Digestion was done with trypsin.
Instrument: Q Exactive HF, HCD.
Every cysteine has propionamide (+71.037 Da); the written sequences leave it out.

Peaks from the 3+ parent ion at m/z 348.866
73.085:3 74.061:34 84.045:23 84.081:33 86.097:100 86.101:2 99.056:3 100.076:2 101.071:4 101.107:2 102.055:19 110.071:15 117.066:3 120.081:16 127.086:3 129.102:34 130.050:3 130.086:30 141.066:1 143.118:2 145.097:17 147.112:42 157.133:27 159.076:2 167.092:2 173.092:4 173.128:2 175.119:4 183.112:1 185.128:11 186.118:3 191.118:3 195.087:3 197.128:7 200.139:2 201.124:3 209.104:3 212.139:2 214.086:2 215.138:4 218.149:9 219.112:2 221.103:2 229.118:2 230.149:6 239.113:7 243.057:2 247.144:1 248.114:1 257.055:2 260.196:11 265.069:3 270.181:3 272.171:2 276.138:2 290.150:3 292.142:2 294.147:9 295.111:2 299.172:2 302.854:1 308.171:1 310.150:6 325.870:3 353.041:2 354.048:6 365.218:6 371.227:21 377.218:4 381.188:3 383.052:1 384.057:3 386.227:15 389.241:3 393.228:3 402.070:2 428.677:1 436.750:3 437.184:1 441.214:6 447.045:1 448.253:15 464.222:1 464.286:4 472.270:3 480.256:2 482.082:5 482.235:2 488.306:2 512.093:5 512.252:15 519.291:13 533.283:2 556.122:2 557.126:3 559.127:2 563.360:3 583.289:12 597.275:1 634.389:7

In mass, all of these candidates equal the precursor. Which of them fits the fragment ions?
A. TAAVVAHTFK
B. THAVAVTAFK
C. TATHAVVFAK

TATHAVVFAK, candidate C.

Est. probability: 99%
Fragment assignments: y1 (147.112); y1++ (74.061); y1-H2O (129.102); immonium K-NH3 (84.081); y1-NH3 (130.086); a2 (145.097); immonium F (120.081); immonium H (110.071); y7++ (386.227); y2 (218.149); y6 (634.389); int ATH (310.150); y3 (365.218); y4 (464.286); b2 (173.092); int ATHA (381.188); y9++ (472.270); y8++ (436.750); int AVV (270.181); y2-NH3 (201.124); y5 (563.360); y2-H2O (200.139); immonium K (101.107); int ATH-H2O (292.142); b5 (482.235); y3++ (183.112); int HAV (308.171); b5-H2O (464.222)